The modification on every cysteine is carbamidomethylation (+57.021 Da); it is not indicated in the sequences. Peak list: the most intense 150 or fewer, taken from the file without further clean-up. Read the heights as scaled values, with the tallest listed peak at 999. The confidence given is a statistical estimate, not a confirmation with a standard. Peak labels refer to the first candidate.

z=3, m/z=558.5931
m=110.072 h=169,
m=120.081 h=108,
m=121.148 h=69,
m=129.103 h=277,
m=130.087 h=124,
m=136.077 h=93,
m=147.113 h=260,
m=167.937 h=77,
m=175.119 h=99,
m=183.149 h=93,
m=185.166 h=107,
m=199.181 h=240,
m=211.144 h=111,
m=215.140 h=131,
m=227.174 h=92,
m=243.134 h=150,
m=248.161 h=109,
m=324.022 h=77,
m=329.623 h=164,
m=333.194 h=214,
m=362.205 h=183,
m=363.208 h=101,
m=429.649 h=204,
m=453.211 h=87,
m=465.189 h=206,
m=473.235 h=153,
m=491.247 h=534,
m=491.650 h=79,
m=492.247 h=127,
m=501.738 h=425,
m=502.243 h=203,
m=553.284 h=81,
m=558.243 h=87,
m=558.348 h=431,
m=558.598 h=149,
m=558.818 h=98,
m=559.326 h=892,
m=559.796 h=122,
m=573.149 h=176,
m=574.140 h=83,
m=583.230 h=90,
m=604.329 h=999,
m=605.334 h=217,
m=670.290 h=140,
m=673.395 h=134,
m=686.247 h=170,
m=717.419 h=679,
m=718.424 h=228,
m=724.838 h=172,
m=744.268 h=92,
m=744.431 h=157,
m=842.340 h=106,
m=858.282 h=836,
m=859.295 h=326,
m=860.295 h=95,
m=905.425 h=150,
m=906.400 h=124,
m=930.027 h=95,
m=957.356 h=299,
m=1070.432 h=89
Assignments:
147.113,y1
248.161,y2
362.205,y3
491.247,y4
604.329,y5
717.419,y6
573.149,b4
686.247,b5
858.282,b7
429.649,b7^2
957.356,b8
1070.432,b9
129.103,y1-H2O
130.087,y1-NH3
473.235,y4-H2O
199.181,int. LI-CO
215.140,int. IE-CO
227.174,int. LI
243.134,int. IE
110.072,imm. H
363.208,y3 isotope
492.247,y4 isotope
605.334,y5 isotope
718.424,y6 isotope
Suggested sequence: DCHCLGDVLIENTK (0.99)
Mods: only the fixed ones | Elemental formula: C68H112N20O25S2 | Monoisotopic mass: 1672.7549 Da | Precursor error: +1.5 ppm | Backbone bonds with an ion: 9 of 13 | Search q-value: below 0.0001 | Source protein: Cell division cycle-associated protein 2 (CDCA2, Q69YH5) | Location: 789-802 | Residues whose order the peaks leave open: D1-C4, G6-D7

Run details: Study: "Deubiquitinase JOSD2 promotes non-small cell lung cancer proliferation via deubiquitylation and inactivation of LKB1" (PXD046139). The sample was prepared from Homo sapiens. The digest was prepared with trypsin. Note that the data were acquired on Q Exactive Plus with HCD fragmentation.